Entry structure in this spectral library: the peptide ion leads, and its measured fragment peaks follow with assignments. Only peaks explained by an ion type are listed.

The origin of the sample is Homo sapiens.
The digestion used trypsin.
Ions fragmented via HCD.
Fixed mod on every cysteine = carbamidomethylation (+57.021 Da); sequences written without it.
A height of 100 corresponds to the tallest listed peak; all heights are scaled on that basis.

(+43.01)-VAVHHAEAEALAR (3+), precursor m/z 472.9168
143.082	46 = b1
143.118	27 = internal-AV-28
158.093	8 = y1-17
171.113	11 = internal-AV
173.092	15 = internal-AE-28
175.119	43 = y1
185.128	7 = internal-AL
201.087	14 = internal-AE
209.103	15 = internal-HA
214.119	18 = b2
229.129	17 = y2-17
237.134	19 = internal-VH
246.157	14 = y2
247.130	11 = internal-HH-28
272.125	9 = internal-AEA
275.125	26 = internal-HH
308.172	44 = internal-AVH
342.215	6 = y3-17
359.240	19 = y3
374.193	6 = internal-VHH
430.277	49 = y4
445.230	14 = internal-AVHH
484.252	62 = y9(2+)
541.311	8 = y5-18
543.776	7 = y10-18(2+)
552.781	41 = y10(2+)
559.320	30 = y5
630.357	42 = y6
637.834	21 = y12(2+)
741.392	9 = y7-18
759.400	41 = y7
830.437	100 = y8
967.496	80 = y9
Probability: 99%

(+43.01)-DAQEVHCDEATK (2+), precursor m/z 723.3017
101.071	29 = immonium Q
110.071	35 = immonium H
129.102	46 = y1-18
130.086	42 = y1-17
131.045	9 = a1
147.113	58 = y1
159.040	29 = b1
200.103	35 = internal-AQ
230.077	47 = b2
230.150	13 = y2-18
237.135	10 = internal-VH
248.160	50 = y2
258.109	25 = internal-QE
298.097	14 = internal-HC
319.198	21 = y3
329.146	22 = internal-AQE
340.125	12 = b3-18
341.109	13 = b3-17
358.136	25 = b3
405.107	12 = internal-CDE
413.124	20 = internal-HCD
430.229	8 = y4-18
430.681	19 = y7(2+)
448.240	19 = y4
470.152	10 = b4-17
476.145	10 = internal-CDEA
487.178	33 = b4
535.733	7 = y9-18(2+)
542.166	26 = internal-HCDE
563.267	17 = y5
599.762	10 = y10-18(2+)
600.254	15 = y10-17(2+)
644.285	12 = y11(2+)
706.276	7 = b6-17
842.350	13 = y7-18
860.358	100 = y7
959.425	39 = y8
998.365	7 = b8
1070.461	8 = y9-18
1088.470	31 = y9
1110.378	7 = b9-17
1127.407	10 = b9
1198.436	7 = b10
Probability: 99%

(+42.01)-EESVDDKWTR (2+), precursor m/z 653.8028
144.066	19 = a1
159.114	8 = internal-SV-28
172.061	51 = b1
175.120	18 = y1
187.108	3 = internal-SV
189.087	3 = internal-ES-28
199.072	14 = internal-ES-18
217.083	7 = internal-ES
276.168	15 = y2
301.105	30 = b2
302.138	2 = internal-SVD
353.189	8 = y5(2+)
360.143	7 = a3
370.126	49 = b3-18
388.137	22 = b3
410.705	6 = y6(2+)
417.163	3 = internal-SVDD
460.240	16 = y7(2+)
462.247	27 = y3
469.194	17 = b4-18
494.748	3 = y8-18(2+)
503.754	52 = y8(2+)
559.270	38 = y9-18(2+)
568.276	36 = y9(2+)
590.344	52 = y4
644.798	25 = precursor-18(2+)
705.372	35 = y5
802.385	6 = y6-18
803.372	2 = y6-17
820.398	100 = y6
919.470	35 = y7
988.484	2 = y8-18
1006.499	49 = y8
1118.518	2 = y9-17
1135.544	22 = y9
Probability: 99%

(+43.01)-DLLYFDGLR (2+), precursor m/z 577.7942
244.128	8 = a2
249.160	4 = internal-LY-28
272.123	67 = b2
277.152	2 = internal-LY
345.223	30 = y3
357.213	3 = a3
385.207	17 = b3
460.250	9 = y4
607.318	41 = y5
770.381	100 = y6
883.465	27 = y7
996.552	2 = y8
Probability: 99%

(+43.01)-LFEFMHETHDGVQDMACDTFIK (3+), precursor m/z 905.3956
120.081	100 = immonium F
129.102	64 = a1
130.086	20 = y1-17
147.113	32 = y1
157.097	48 = b1
233.165	25 = internal-FI-28
249.123	19 = internal-TF
260.197	38 = y2
261.159	22 = internal-FI
269.107	11 = internal-MH
277.119	45 = internal-FE
304.165	51 = b2
359.102	13 = internal-CDT-18
377.112	14 = internal-CDT
407.265	17 = y3
416.177	20 = internal-FMH
424.186	11 = internal-FEF
433.208	48 = b3
508.314	42 = y4
580.275	11 = b4
605.764	8 = y10-18(2+)
623.341	11 = y5
665.779	13 = b10(2+)
694.291	14 = b11(2+)
743.825	9 = b12(2+)
783.373	23 = y6
854.410	34 = y7
865.372	28 = b14(2+)
977.427	15 = b7
985.450	22 = y8
1002.430	9 = y17(2+)
1078.463	13 = b8
1100.478	37 = y9
1211.505	17 = y10-17
1228.536	15 = y10
1384.619	18 = y12
1499.655	19 = y13
Probability: 99%